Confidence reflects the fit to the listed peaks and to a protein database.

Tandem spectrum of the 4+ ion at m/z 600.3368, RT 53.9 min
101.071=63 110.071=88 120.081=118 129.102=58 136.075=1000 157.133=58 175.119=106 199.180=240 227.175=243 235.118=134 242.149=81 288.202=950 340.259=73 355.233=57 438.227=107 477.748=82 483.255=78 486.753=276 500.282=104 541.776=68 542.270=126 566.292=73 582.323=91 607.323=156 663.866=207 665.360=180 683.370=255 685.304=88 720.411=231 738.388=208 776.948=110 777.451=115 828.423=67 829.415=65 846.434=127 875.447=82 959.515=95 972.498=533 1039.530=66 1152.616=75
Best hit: VPLSANTYLLLIQPHHTPDLR
Reliability: secure, 98%
Formula: C110H176N30O30
Theoretical neutral mass: 2397.3169 Da
Precursor mass error: +0.5 ppm
Bond coverage: 12 of 20
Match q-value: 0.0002
Measured neutral mass: 2397.318 Da
Order not fixed by the main ion series: V1-N6, I12-Q13, H16-T17, P18-D19
Marked peaks:
ion	m/z
y1 +R	175.119
y2 +L	288.202
y4 +PD	500.282
y6 +HT	738.388
y7 +H	875.447
y7 2+	438.227
y8 +P	972.498
y8 2+	486.753
y10 2+ +IQ	607.323
y11 2+ +L	663.866
y12 2+ +L	720.411
y13 2+ +L	776.948
b6	582.323
b7 +T	683.370
b8 +Y	846.434
b9 +L	959.515
y4-NH3	483.255
y8-H2O 2+	477.748
y9-H2O 2+	541.776
y9-NH3 2+	542.270
b7-H2O	665.360
b8-H2O	828.423
b8-NH3	829.415
int. LL-CO	199.180
int. LL	227.175
int. PH	235.118
int. IQ	242.149
int. LLL	340.259
int. LIQ	355.233
int. PHHTPD	685.304
Imm-Q	101.071
Imm-H	110.071
Imm-Y	136.075
y13 2+ isotope	777.451

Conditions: The proteins underwent trypsin digestion. Instrument = Q Exactive HF-X.